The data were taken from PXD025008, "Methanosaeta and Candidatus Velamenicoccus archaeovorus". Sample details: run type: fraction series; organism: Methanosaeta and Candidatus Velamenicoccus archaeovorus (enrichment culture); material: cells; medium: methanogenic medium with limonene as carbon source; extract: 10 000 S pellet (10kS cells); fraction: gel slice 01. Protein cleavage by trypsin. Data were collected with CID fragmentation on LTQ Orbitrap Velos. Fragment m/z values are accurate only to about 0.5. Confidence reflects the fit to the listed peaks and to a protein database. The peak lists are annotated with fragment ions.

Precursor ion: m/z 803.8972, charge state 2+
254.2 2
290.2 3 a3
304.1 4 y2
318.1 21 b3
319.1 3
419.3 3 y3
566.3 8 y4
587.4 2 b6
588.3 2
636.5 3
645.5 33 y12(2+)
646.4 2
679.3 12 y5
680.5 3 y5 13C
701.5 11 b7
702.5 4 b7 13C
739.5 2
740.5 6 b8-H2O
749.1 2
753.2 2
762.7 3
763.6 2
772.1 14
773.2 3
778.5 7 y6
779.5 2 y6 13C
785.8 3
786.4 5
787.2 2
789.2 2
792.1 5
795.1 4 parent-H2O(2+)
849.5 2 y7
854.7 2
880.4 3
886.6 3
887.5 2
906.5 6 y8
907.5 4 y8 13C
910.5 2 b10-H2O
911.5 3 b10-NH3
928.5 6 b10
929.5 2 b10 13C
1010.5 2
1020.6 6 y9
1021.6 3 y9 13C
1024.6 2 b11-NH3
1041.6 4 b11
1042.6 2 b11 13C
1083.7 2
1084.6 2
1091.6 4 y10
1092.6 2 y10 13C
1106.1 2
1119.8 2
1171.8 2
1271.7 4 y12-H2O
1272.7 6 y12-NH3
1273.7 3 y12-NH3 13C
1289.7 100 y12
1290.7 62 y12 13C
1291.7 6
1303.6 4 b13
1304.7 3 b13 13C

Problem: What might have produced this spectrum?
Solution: M(ox)GIPTANGAVLFDER
Assignment confidence: confident
Close rivals: none in contention

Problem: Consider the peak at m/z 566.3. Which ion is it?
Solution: Peak m/z 566.3 -> y4: the last 4 residues (FDER), charge 1+.

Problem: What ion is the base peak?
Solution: For m/z 1289.7, the assignment is y12: the last 12 residues (PTANGAVLFDER), charge 1+.